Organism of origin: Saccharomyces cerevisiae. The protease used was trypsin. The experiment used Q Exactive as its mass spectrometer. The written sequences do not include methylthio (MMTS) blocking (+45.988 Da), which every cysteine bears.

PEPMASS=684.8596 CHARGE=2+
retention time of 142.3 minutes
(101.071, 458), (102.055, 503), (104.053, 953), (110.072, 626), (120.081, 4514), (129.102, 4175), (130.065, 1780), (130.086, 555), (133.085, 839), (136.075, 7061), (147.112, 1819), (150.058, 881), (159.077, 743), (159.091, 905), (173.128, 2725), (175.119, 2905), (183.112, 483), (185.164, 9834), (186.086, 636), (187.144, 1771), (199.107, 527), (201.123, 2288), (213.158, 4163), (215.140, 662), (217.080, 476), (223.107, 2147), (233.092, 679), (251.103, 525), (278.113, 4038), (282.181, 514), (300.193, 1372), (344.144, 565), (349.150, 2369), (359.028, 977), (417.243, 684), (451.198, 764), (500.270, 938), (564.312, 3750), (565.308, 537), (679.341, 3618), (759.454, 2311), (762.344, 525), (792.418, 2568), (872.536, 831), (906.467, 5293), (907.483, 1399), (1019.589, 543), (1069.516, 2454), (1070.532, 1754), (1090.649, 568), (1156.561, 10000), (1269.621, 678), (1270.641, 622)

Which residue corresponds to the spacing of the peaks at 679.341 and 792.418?
Delta = 113.077; match: leucine or isoleucine (L/I) (residue mass 113.084).

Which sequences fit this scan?
VLSYNLDFLER 99%

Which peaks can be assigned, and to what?
y9: 1156.561
a2: 185.164
immonium Y: 136.075
y7: 906.467
immonium F: 120.081
b2: 213.158
int YN: 278.113
y4: 564.312
y5: 679.341
y1: 175.119
int LS-CO: 173.128
y6: 792.418
y8: 1069.516
int LS: 201.123
int SY-CO: 223.107
b3: 300.193
y3: 417.243
int SY-H2O: 233.092
int SY: 251.103
b3-H2O: 282.181
immonium E: 102.055
int LS-H2O: 183.112

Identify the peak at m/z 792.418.
m/z 792.418 is y6: the last 6 residues (LDFLER), charge 1+.

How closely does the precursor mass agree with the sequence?
Calculation gives m/z 684.8615, hence an error of -2.8 ppm.